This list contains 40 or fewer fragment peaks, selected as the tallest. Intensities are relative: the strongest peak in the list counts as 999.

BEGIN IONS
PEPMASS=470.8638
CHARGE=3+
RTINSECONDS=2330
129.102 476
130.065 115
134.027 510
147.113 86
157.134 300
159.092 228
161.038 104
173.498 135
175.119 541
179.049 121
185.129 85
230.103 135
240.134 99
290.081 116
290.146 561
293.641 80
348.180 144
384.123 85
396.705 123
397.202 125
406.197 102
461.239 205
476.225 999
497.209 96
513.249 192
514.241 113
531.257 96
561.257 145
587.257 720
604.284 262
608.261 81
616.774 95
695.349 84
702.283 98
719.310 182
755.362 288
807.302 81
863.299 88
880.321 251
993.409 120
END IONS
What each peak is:
* 175.119 = y1
* 290.146 = y2
* 476.225 = y3
* 604.284 = y4
* 719.310 = y5
* 880.321 = y6
* 993.409 = y7
* 497.209 = y7^2+
* 561.257 = y8^2+
* 290.081 = b2
* 531.257 = b4
* 807.302 = b6
* 230.103 = y3-NH3^2+
* 587.257 = y4-NH3
* 293.641 = y4-H2O^2+
* 702.283 = y5-NH3
* 863.299 = y6-NH3
* 616.774 = y9-NH3^2+
* 513.249 = b4-H2O
* 134.027 = a1
* 159.092 = imm. W
Matches:
1) C(cm)QKIC(cm)DQWDR (confidence 99%)
Mods: carboxymethylation on C1 and carboxymethylation on C5
Chemical formula: C57H87N17O21S2
Calculated monoisotopic mass: 1409.5704 Da
Error: -0.6 ppm
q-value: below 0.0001
Protein's organism: Sus scrofa
Order taken from the database: C1-Q2

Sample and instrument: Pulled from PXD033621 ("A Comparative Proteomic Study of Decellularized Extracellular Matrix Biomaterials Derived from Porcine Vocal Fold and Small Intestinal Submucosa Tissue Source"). Species sampled: Sus scrofa. Proteins were cut into peptides with trypsin. The instrument used was Orbitrap Fusion.